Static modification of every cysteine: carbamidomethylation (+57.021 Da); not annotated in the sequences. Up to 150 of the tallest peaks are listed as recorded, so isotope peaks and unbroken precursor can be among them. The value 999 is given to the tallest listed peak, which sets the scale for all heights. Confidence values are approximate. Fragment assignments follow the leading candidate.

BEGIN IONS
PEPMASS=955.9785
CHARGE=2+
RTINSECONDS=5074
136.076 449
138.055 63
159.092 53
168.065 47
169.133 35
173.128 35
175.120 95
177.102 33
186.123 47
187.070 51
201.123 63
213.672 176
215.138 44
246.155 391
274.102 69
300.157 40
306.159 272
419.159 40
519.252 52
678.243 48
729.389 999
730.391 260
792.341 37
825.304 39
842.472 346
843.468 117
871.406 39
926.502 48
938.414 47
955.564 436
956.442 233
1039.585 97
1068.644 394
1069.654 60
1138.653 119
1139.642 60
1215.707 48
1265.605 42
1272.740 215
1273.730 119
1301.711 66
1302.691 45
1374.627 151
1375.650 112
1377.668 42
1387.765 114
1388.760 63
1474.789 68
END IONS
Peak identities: 175.120 is y1, 246.155 is y2, 519.252 is y5, 729.389 is y7, 842.472 is y8, 1068.644 is y10, 1215.707 is y11, 1272.740 is y12, 1387.765 is y13, 1474.789 is y14, 419.159 is b4-H2O, 678.243 is b7-H2O, 825.304 is b8-H2O, 173.128 is internal IS-CO, 187.070 is internal AD, 201.123 is internal IS, 274.102 is internal SAD, 730.391 is y7 13C, 843.468 is y8 13C, 1069.654 is y10 13C, 1388.760 is y13 13C
Match: DFSSSDGFLLLPISADAR (firm)
Modifications: none
Calculated mass: 1909.9422 Da
Precursor mass error: +0.2 ppm
Share of listed intensity explained: 55%
Cleavages seen: 10 of 17
Species: Dreissena polymorpha
Measured neutral mass: 1909.942 Da

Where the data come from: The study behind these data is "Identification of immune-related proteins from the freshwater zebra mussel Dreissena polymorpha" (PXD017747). The sample was obtained from Dreissena polymorpha. Digestion of the proteins employed trypsin. The experiment used Q Exactive HF as its mass spectrometer.